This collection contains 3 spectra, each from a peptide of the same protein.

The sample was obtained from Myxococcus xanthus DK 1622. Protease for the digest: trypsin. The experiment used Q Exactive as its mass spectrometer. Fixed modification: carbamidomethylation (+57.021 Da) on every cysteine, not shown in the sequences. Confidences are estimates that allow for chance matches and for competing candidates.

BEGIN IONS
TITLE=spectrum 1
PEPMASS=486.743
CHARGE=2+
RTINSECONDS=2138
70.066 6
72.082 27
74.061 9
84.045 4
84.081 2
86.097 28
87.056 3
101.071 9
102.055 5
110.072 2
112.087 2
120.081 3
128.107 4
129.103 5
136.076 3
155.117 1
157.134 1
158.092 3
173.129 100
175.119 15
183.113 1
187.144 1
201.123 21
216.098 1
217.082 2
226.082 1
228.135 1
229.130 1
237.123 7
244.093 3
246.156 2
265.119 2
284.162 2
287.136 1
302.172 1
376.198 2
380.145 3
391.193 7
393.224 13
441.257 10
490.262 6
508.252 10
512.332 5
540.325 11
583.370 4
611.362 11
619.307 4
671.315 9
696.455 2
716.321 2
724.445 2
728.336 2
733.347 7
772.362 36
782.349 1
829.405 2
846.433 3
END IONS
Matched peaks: y1 175.12; y2 246.16; y3 393.22; y4 508.25; y5 671.32; y6 772.36; b2 201.12; b3 302.17; y1-NH3 158.09; y2-NH3 229.13; y3-NH3 376.20; b2-H2O 183.11; b3-H2O 284.16; a1 74.06; a2 173.13; int. TY-CO 237.12; int. TY 265.12; int. TYD 380.15; imm(V) 72.08; imm(R-NH3) 112.09; imm(F) 120.08; imm(Y) 136.08
Leading candidate: TVTYDFAR
Match confidence: almost certain
Not ruled out: none found

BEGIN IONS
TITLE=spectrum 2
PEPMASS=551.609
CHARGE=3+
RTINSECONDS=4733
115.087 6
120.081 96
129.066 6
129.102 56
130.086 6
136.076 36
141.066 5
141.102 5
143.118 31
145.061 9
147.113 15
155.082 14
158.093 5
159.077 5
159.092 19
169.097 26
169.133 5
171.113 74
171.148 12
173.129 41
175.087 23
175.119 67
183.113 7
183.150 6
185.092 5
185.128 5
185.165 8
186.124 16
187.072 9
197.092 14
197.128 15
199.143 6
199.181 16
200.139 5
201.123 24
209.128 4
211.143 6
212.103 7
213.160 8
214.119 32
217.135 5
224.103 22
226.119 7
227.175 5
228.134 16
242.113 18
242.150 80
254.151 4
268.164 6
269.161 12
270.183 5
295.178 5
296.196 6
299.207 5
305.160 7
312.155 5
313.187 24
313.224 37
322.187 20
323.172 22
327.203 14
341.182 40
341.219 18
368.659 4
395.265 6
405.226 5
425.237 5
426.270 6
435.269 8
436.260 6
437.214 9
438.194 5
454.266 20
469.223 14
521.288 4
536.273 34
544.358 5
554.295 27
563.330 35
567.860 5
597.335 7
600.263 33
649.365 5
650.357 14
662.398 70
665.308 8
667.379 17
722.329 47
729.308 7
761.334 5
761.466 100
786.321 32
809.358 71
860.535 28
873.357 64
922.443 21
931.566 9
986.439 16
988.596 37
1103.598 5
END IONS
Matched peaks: y1 175.12; y2 322.19; y3 469.22; y4 600.26; y5 729.31; y6 786.32; y7 873.36; y8 986.44; b2 214.12; b6 554.30; b7 667.38; y1-NH3 158.09; y2-NH3 305.16; y3-CH4SO 405.23; y5-CH4SO 665.31; y6-CH4SO 722.33; y7-CH4SO 809.36; y8-CH4SO 922.44; b2-NH3 197.09; b5-H2O 437.21; b5-NH3 438.19; b7-H2O 649.37; b7-NH3 650.36; a2 186.12; int. PGS-H2O 224.10; int. PGS 242.11; int. PGSV 341.18; int. PGSVI 454.27; imm(F) 120.08
Leading candidate: VNPGSVILSGEMM(+15.99)FR
Match confidence: highly likely
Not ruled out: VNPGSVILSGEM(+15.99)MFR, less likely

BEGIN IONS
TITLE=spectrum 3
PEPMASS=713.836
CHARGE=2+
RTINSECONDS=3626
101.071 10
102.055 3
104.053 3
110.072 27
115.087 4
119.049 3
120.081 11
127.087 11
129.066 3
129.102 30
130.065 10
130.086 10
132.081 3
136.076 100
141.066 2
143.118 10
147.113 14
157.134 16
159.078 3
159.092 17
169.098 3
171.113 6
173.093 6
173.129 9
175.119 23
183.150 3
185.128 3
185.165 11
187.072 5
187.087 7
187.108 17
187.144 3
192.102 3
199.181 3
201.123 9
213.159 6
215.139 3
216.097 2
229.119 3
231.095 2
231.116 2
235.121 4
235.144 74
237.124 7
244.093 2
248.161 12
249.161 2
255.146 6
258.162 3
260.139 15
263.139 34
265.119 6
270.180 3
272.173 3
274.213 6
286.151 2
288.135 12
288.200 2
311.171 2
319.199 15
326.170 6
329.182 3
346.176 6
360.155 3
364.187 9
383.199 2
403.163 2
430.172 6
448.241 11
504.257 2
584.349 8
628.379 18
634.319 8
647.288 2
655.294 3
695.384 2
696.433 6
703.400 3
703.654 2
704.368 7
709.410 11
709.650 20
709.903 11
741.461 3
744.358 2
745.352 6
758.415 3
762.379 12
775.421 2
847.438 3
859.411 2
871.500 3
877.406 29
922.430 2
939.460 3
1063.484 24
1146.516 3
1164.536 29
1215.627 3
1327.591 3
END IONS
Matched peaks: y1 147.11; y2 248.16; y3 319.20; y4 448.24; y5 634.32; y6 762.38; y7 877.41; y8 1063.48; y9 1164.54; y10 1327.59; b2 263.14; b3 364.19; y1-H2O 129.10; y1-NH3 130.09; y6-NH3 745.35; y9-H2O 1146.52; y10-H2O²⁺ 655.29; b3-H2O 346.18; b5-H2O 647.29; a2 235.14; int. AT 173.09; int. DQ-CO 216.10; int. YT-CO 237.12; int. DQ 244.09; int. TW-CO 260.14; int. YT 265.12; int. TW 288.14; int. TWD 403.16; int. WDQ 430.17; imm(Q) 101.07; imm(E) 102.06; imm(Y) 136.08; imm(W) 159.09
Leading candidate: VYTWDQWEATK
Match confidence: almost certain
Not ruled out: none found

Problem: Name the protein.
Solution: Isocitrate dehydrogenase [NADP] (icd, Q1D6J3).

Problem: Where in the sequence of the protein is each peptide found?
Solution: VYTWDQWEATK (253-263), VNPGSVILSGEMMFR (362-376), TVTYDFAR (399-406).

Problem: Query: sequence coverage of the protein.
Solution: 34 of 432 amino acid residues (8%).